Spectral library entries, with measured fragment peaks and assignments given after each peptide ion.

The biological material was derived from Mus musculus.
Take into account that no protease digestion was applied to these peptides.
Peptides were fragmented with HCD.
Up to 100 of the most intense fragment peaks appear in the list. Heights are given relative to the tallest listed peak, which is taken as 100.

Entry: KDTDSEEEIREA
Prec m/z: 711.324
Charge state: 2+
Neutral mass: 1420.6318
m/z | Rel. Int. | label
----- | ----- | -----
101.108 | 6 | a1+
102.055 | 13 | imm E
109.065 | 6 | 
110.072 | 15 | 
115.076 | 8 | 
115.087 | 5 | 
116.071 | 11 | 
120.081 | 10 | 
123.081 | 7 | 
129.102 | 100 | 
130.050 | 11 | 
133.061 | 6 | 
136.062 | 6 | 
136.076 | 13 | 
142.027 | 9 | 
145.061 | 9 | 
147.077 | 10 | 
148.060 | 11 | 
155.082 | 5 | 
156.077 | 7 | 
166.053 | 6 | 
169.086 | 18 | 
173.092 | 8 | 
183.102 | 6 | 
184.074 | 13 | 
185.092 | 6 | 
185.165 | 5 | 
187.108 | 19 | 
189.087 | 5 | 
191.103 | 12 | 
197.081 | 7 | 
199.097 | 7 | 
199.108 | 8 | 
201.087 | 10 | y2-H2O+
201.124 | 7 | 
204.087 | 7 | 
209.092 | 12 | 
213.123 | 9 | 
215.139 | 7 | 
216.063 | 6 | 
216.135 | 6 | a2+
217.082 | 10 | 
226.119 | 19 | b2-H2O+
227.103 | 12 | b2-NH3+
230.114 | 7 | 
241.082 | 6 | 
244.129 | 26 | b2+
247.118 | 6 | 
255.123 | 5 | 
265.122 | 9 | 
270.145 | 7 | 
288.203 | 7 | 
291.123 | 6 | 
308.091 | 7 | 
345.177 | 5 | b3+
375.199 | 11 | y3+
385.256 | 6 | 
408.746 | 6 | 
415.714 | 5 | 
445.225 | 14 | 
450.702 | 18 | 
459.254 | 10 | 
459.504 | 13 | 
460.204 | 28 | b4+
488.283 | 25 | y4+
516.747 | 6 | 
548.638 | 8 | 
553.950 | 6 | 
561.271 | 49 | 
567.616 | 57 | 
567.950 | 49 | 
568.284 | 20 | 
572.289 | 7 | 
574.320 | 6 | 
582.320 | 13 | 
582.656 | 9 | 
587.245 | 5 | 
590.323 | 6 | 
602.278 | 6 | b10++
605.999 | 6 | 
612.003 | 36 | 
612.337 | 27 | 
612.671 | 14 | 
617.326 | 11 | y5+
625.299 | 6 | 
661.847 | 7 | 
666.800 | 7 | b11++
675.805 | 8 | 
702.318 | 28 | prec-H2O++
702.814 | 33 | prec-NH3++
746.368 | 15 | y6+
822.452 | 9 | 
835.904 | 8 | 
857.928 | 16 | 
875.413 | 9 | y7+
934.363 | 13 | b8+
962.443 | 30 | y8+
1077.471 | 16 | y9+
1178.518 | 49 | y10+
1293.546 | 49 | y11+
$$$$
Posterior probability: 99%

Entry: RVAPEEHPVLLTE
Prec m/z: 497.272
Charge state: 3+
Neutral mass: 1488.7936
m/z | Rel. Int. | label
----- | ----- | -----
101.060 | 4 | 
102.055 | 22 | imm E
109.065 | 3 | 
109.102 | 2 | 
110.072 | 32 | imm H
113.060 | 4 | 
115.051 | 4 | 
115.076 | 4 | 
116.071 | 3 | 
120.081 | 9 | b2-NH3++
121.101 | 2 | 
123.081 | 7 | 
125.060 | 3 | 
129.066 | 8 | 
129.102 | 12 | 
130.050 | 33 | y1-H2O+
132.102 | 2 | 
136.062 | 3 | 
136.076 | 4 | 
145.061 | 6 | 
148.060 | 93 | y1+
151.112 | 4 | 
157.134 | 18 | 
166.053 | 3 | 
169.086 | 9 | 
169.134 | 17 | internal PV-CO
170.045 | 4 | 
173.092 | 2 | 
176.143 | 2 | 
177.127 | 7 | 
179.107 | 2 | 
183.102 | 4 | 
184.073 | 5 | 
185.128 | 7 | 
190.053 | 3 | 
191.118 | 2 | 
194.154 | 11 | 
197.129 | 21 | internal PV
199.096 | 2 | 
203.102 | 4 | 
209.117 | 2 | 
211.133 | 5 | 
211.144 | 2 | 
212.165 | 2 | 
213.087 | 2 | 
213.123 | 4 | 
215.139 | 5 | internal LT
219.149 | 5 | 
223.107 | 4 | 
225.112 | 3 | 
228.159 | 7 | 
231.098 | 16 | y2-H2O+
235.119 | 3 | internal HP
237.112 | 7 | 
237.160 | 23 | 
243.123 | 3 | 
249.108 | 44 | y2+
251.125 | 3 | 
251.139 | 5 | 
255.123 | 4 | 
255.170 | 2 | 
267.109 | 3 | internal EH
269.150 | 4 | 
271.165 | 3 | 
273.181 | 71 | 
310.212 | 15 | internal PVL
317.881 | 2 | 
327.214 | 3 | b3+
337.164 | 2 | 
339.192 | 4 | 
344.182 | 4 | y3-H2O+
352.121 | 2 | 
352.860 | 3 | 
355.175 | 3 | 
357.154 | 3 | 
357.191 | 2 | 
374.193 | 2 | 
389.253 | 3 | 
396.212 | 6 | 
410.209 | 62 | b7++
437.252 | 3 | 
458.735 | 24 | b8++
485.266 | 4 | 
491.268 | 11 | prec-H2O+++
494.272 | 57 | 
508.270 | 93 | b9++
523.335 | 2 | 
550.335 | 23 | 
550.814 | 16 | 
553.310 | 11 | b5+
564.812 | 100 | b10++
607.357 | 4 | 
621.354 | 19 | b11++
653.388 | 3 | y6-H2O+
654.357 | 5 | a6+
662.872 | 16 | b12-H2O++
682.352 | 28 | b6+
744.435 | 3 | 
791.416 | 6 | a7+
819.411 | 40 | b7+
$$$$
Posterior probability: 99%

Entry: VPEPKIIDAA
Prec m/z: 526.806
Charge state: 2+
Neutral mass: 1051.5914
m/z | Rel. Int. | label
----- | ----- | -----
101.060 | 6 | 
101.071 | 3 | 
102.055 | 6 | imm E
109.065 | 4 | 
110.072 | 4 | 
111.044 | 3 | 
111.081 | 5 | 
113.060 | 8 | 
115.076 | 4 | 
116.071 | 3 | 
120.081 | 24 | 
123.081 | 7 | 
129.102 | 14 | 
130.050 | 4 | 
132.102 | 3 | 
136.076 | 5 | 
157.097 | 35 | 
159.076 | 5 | 
161.092 | 12 | y2+
166.086 | 4 | 
167.107 | 6 | 
169.086 | 6 | 
169.122 | 5 | 
169.134 | 10 | a2+
183.102 | 4 | 
183.149 | 10 | 
184.073 | 27 | 
185.092 | 41 | 
187.071 | 10 | 
191.107 | 5 | 
197.129 | 17 | b2+
199.097 | 3 | 
199.108 | 25 | 
199.181 | 3 | 
201.123 | 3 | 
209.117 | 5 | 
211.144 | 17 | 
213.123 | 3 | 
219.102 | 9 | 
226.155 | 7 | 
227.103 | 37 | 
227.128 | 3 | 
229.118 | 4 | 
229.143 | 3 | 
229.155 | 4 | 
237.112 | 13 | 
237.123 | 3 | 
241.155 | 5 | 
243.123 | 4 | 
245.186 | 6 | 
253.144 | 3 | 
253.155 | 24 | 
255.123 | 100 | 
255.170 | 5 | 
257.186 | 7 | 
261.133 | 3 | 
264.134 | 5 | 
276.119 | 3 | y3+
282.145 | 15 | 
283.144 | 8 | 
284.147 | 10 | 
298.176 | 4 | a3+
325.716 | 4 | 
326.171 | 6 | b3+
339.239 | 4 | 
342.239 | 20 | 
364.221 | 3 | y7++
367.176 | 4 | 
367.234 | 5 | 
385.186 | 5 | 
395.229 | 15 | 
397.227 | 7 | 
418.748 | 4 | 
432.745 | 6 | 
439.292 | 19 | 
452.323 | 4 | 
460.794 | 3 | 
468.264 | 4 | y9-H2O++
468.282 | 4 | 
469.798 | 9 | 
477.269 | 47 | y9++
480.589 | 3 | 
483.261 | 4 | 
508.314 | 3 | 
518.282 | 4 | 
518.618 | 3 | 
551.305 | 5 | 
551.640 | 3 | 
565.334 | 4 | 
567.351 | 7 | 
638.387 | 6 | 
677.383 | 3 | 
678.418 | 4 | 
727.435 | 38 | y7+
749.422 | 3 | 
777.488 | 4 | b7+
793.444 | 3 | 
856.478 | 7 | y8+
892.513 | 4 | b8+
953.530 | 6 | y9+
$$$$
Posterior probability: 95%

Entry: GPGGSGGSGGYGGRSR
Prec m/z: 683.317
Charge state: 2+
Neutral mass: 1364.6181
m/z | Rel. Int. | label
----- | ----- | -----
110.072 | 16 | 
112.051 | 29 | 
112.087 | 8 | imm R-NH3
127.087 | 23 | a2+
129.103 | 34 | 
130.050 | 6 | 
136.062 | 28 | 
136.076 | 6 | imm Y
145.061 | 30 | 
147.077 | 5 | 
155.082 | 18 | b2+
156.077 | 21 | 
157.109 | 5 | y1-H2O+
170.827 | 6 | 
175.119 | 22 | y1+
177.033 | 7 | 
179.049 | 9 | 
184.074 | 7 | 
186.124 | 5 | 
195.088 | 9 | 
212.103 | 9 | b3+
225.043 | 6 | 
230.150 | 5 | 
231.044 | 5 | 
233.060 | 5 | 
235.119 | 5 | 
239.095 | 8 | 
253.130 | 5 | 
258.145 | 17 | 
262.151 | 10 | y2+
269.125 | 10 | b4+
274.104 | 6 | 
281.125 | 7 | 
308.091 | 15 | 
308.118 | 11 | 
310.151 | 6 | 
326.128 | 8 | 
338.146 | 8 | b5-H2O+
348.071 | 9 | 
356.156 | 6 | b5+
359.029 | 6 | 
418.161 | 6 | 
420.081 | 6 | 
426.235 | 26 | 
429.089 | 5 | 
441.210 | 8 | 
477.232 | 5 | y10++
479.273 | 9 | 
486.796 | 5 | 
515.269 | 10 | y5-NH3+
520.737 | 8 | 
521.248 | 5 | 
539.221 | 5 | b8-H2O+
539.623 | 5 | 
539.957 | 15 | 
540.292 | 6 | 
547.248 | 5 | 
549.258 | 6 | y12++
555.136 | 10 | 
569.268 | 8 | 
573.640 | 5 | 
573.967 | 5 | 
574.303 | 5 | 
577.769 | 9 | y13++
579.308 | 6 | 
579.644 | 25 | 
579.978 | 19 | 
606.281 | 20 | y14++
614.767 | 6 | 
618.349 | 6 | 
619.275 | 12 | 
646.294 | 10 | y15-NH3++
653.301 | 8 | 
654.807 | 12 | y15++
656.793 | 6 | 
657.285 | 7 | 
659.306 | 5 | 
662.307 | 9 | 
665.307 | 20 | 
665.362 | 10 | 
665.799 | 50 | 
666.326 | 9 | 
668.311 | 9 | 
674.312 | 90 | prec-H2O++
674.806 | 100 | prec-NH3++
674.867 | 5 | 
724.434 | 11 | 
732.343 | 5 | 
792.376 | 8 | y8-NH3+
809.404 | 5 | y8+
903.407 | 9 | 
936.430 | 6 | y10-NH3+
993.451 | 13 | y11-NH3+
1010.477 | 6 | y11+
1040.466 | 8 | 
1080.483 | 7 | y12-NH3+
1137.506 | 5 | y13-NH3+
1191.513 | 5 | b15+
1194.527 | 12 | y14-NH3+
1209.525 | 11 | 
$$$$
Posterior probability: 99%

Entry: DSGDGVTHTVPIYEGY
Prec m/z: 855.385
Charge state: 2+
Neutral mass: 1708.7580
m/z | Rel. Int. | label
----- | ----- | -----
110.072 | 6 | imm H
115.087 | 4 | 
116.071 | 5 | 
119.050 | 5 | 
120.081 | 7 | 
126.022 | 12 | 
129.103 | 7 | 
130.050 | 7 | 
133.086 | 4 | 
136.076 | 100 | imm Y
145.061 | 8 | internal SG
159.077 | 4 | internal EG-CO
162.022 | 8 | 
165.055 | 12 | 
169.061 | 4 | internal EG-H2O
177.033 | 5 | 
179.049 | 26 | 
182.082 | 69 | y1+
183.150 | 31 | internal PI-CO
184.074 | 21 | 
187.072 | 6 | internal EG
189.033 | 4 | 
193.098 | 13 | 
211.145 | 31 | internal PI
217.134 | 7 | 
219.134 | 4 | 
226.119 | 4 | 
227.103 | 6 | 
233.060 | 7 | 
239.103 | 38 | y2+
239.114 | 4 | internal TH
245.129 | 7 | 
265.119 | 29 | internal YE-CO
272.125 | 8 | internal DGV
274.119 | 5 | 
284.140 | 4 | 
293.114 | 64 | internal YE
294.182 | 5 | 
304.130 | 6 | 
308.092 | 41 | 
315.138 | 6 | 
324.156 | 4 | 
326.172 | 6 | 
337.253 | 9 | 
339.697 | 12 | 
350.135 | 39 | y3-H2O+
355.246 | 5 | 
355.263 | 4 | 
368.146 | 11 | y3+
371.193 | 5 | 
374.208 | 20 | internal PIY
407.244 | 5 | 
421.220 | 4 | 
423.225 | 8 | 
462.268 | 19 | 
471.222 | 11 | 
475.256 | 7 | 
480.279 | 21 | 
495.237 | 4 | 
498.286 | 13 | 
498.619 | 10 | 
503.251 | 24 | internal PIYE
503.727 | 36 | 
513.199 | 8 | b6-H2O+
524.740 | 6 | b11-H2O++
531.210 | 16 | b6+
533.745 | 11 | b11++
536.310 | 5 | 
542.299 | 4 | 
560.273 | 7 | internal PIYEG
570.294 | 16 | 
622.284 | 4 | 
655.383 | 5 | 
662.664 | 4 | 
662.814 | 4 | b13-H2O++
671.818 | 4 | b13++
673.385 | 7 | 
677.801 | 5 | 
678.387 | 4 | 
683.378 | 19 | 
683.998 | 4 | 
708.395 | 6 | 
723.312 | 6 | 
740.400 | 11 | 
741.347 | 37 | y6+
746.924 | 13 | 
751.303 | 5 | b8-H2O+
769.313 | 8 | b8+
852.350 | 14 | b9-H2O+
870.361 | 20 | b9+
925.403 | 8 | 
933.410 | 4 | 
941.434 | 5 | a10+
951.419 | 47 | b10-H2O+
969.430 | 52 | b10+
1066.480 | 4 | b11+
1161.557 | 4 | b12-H2O+
1179.568 | 35 | b12+
1342.632 | 11 | b13+
1471.675 | 4 | b14+
$$$$
Posterior probability: 98%

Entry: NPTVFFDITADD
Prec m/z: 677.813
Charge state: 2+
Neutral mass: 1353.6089
m/z | Rel. Int. | label
----- | ----- | -----
120.081 | 45 | imm F
121.102 | 7 | 
123.081 | 7 | 
123.117 | 13 | 
126.022 | 25 | 
129.103 | 25 | 
130.050 | 12 | 
132.102 | 12 | 
134.045 | 39 | y1+
136.076 | 16 | 
141.066 | 12 | 
143.118 | 10 | 
145.061 | 20 | 
145.098 | 20 | 
151.112 | 6 | 
155.082 | 8 | 
159.077 | 16 | 
159.092 | 8 | 
161.133 | 6 | 
162.022 | 19 | 
166.087 | 8 | 
171.113 | 7 | 
173.093 | 29 | 
173.165 | 46 | 
177.033 | 13 | 
179.049 | 56 | 
183.113 | 7 | 
183.150 | 18 | 
184.074 | 100 | 
184.134 | 11 | 
184.170 | 32 | 
187.072 | 43 | 
189.051 | 12 | 
195.077 | 7 | b2-NH3+
197.129 | 14 | 
198.088 | 6 | 
201.124 | 18 | 
202.181 | 7 | 
211.144 | 7 | 
212.104 | 19 | b2+
213.051 | 8 | 
214.035 | 13 | 
215.139 | 7 | 
226.119 | 7 | 
227.103 | 8 | 
229.119 | 8 | 
231.062 | 25 | y2-H2O+
233.060 | 12 | 
233.154 | 6 | 
234.178 | 51 | 
249.072 | 96 | y2+
263.103 | 9 | 
277.130 | 8 | 
280.166 | 9 | internal PTV-H2O
286.202 | 9 | 
288.120 | 33 | internal TAD
291.194 | 7 | 
295.140 | 31 | b3-H2O+
298.177 | 7 | internal PTV
302.197 | 13 | 
308.092 | 58 | 
312.156 | 12 | 
313.151 | 8 | b3+
317.212 | 7 | 
320.109 | 13 | y3+
323.208 | 50 | 
335.223 | 13 | 
337.253 | 10 | 
350.208 | 20 | 
352.107 | 9 | 
353.233 | 14 | 
354.104 | 9 | 
376.199 | 16 | 
394.209 | 33 | b4-H2O+
395.194 | 6 | b4-NH3+
410.172 | 14 | internal FFD
412.220 | 17 | b4+
420.267 | 8 | 
421.157 | 8 | y4+
462.269 | 11 | 
480.279 | 11 | 
500.251 | 7 | 
509.257 | 17 | 
542.263 | 9 | b5-NH3+
559.289 | 15 | b5+
578.297 | 6 | 
648.882 | 6 | 
660.340 | 6 | 
660.377 | 9 | 
683.385 | 11 | 
689.330 | 8 | b6-NH3+
706.358 | 10 | b6+
707.338 | 9 | internal PTVFFD
757.945 | 7 | 
758.447 | 8 | 
768.474 | 6 | 
796.469 | 13 | 
821.385 | 44 | b7+
934.470 | 8 | b8+
1017.507 | 8 | b9-H2O+
$$$$
Posterior probability: 99%